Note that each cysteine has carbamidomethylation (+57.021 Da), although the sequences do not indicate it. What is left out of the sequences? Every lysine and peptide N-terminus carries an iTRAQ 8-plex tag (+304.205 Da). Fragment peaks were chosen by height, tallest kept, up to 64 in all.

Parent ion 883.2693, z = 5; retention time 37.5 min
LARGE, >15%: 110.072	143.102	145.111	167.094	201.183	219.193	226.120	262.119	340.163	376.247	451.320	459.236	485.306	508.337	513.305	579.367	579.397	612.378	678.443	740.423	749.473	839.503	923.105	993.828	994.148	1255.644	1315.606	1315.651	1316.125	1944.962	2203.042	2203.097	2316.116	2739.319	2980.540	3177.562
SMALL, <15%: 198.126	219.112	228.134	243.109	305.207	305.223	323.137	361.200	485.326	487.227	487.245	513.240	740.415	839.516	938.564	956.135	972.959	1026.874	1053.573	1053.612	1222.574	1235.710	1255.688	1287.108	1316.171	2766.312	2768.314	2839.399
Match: AHVQVVDSN(+0.98)GDRVFDEELQEGHVLVVPQNFAVAGK [strong, 95%]
Molecular formula: C181[13C]14H307N53[15N]2O61 | Calculated mass: 4411.3022 Da | Mass error: +1.8 ppm | Bond coverage: 23 of 34 | Residues whose order the peaks leave open: S8-N9, G10-D15, P27-F30
Peak assignments:
m/z 110.072: imm(H)
m/z 219.112: internal-FA
m/z 228.134: internal-VQ
m/z 243.109: internal-QN
m/z 262.119: internal-NF
m/z 376.247: b1
m/z 451.320: y1
m/z 485.306: a2
m/z 487.227: internal-PQNF
m/z 508.337: y2
m/z 513.305: b2
m/z 579.367: y3
m/z 612.378: b3
m/z 678.443: y4
m/z 740.423: b4
m/z 749.473: y5
m/z 839.503: b5
m/z 923.105: b22³⁺
m/z 938.564: b6
m/z 956.135: b23³⁺
m/z 993.828: b24³⁺
m/z 1053.612: b7
m/z 1222.574: b19²⁺
m/z 1235.710: y9
m/z 1255.644: b9
m/z 1287.108: b20²⁺
m/z 1315.651: b21²⁺
m/z 1944.962: b15
m/z 2203.042: b17
m/z 2316.116: b18
m/z 3177.562: b26

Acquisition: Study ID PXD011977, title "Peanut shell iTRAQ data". Sampled organism(s): Arachis hypogaea. Conditions of this sample: run type: fraction series; material: shell; extract: high-pH reversed-phase peptide fraction; itraq channels: mixed treatment conditions. Digestion of the proteins employed trypsin. Note that the instrument was TripleTOF 5600.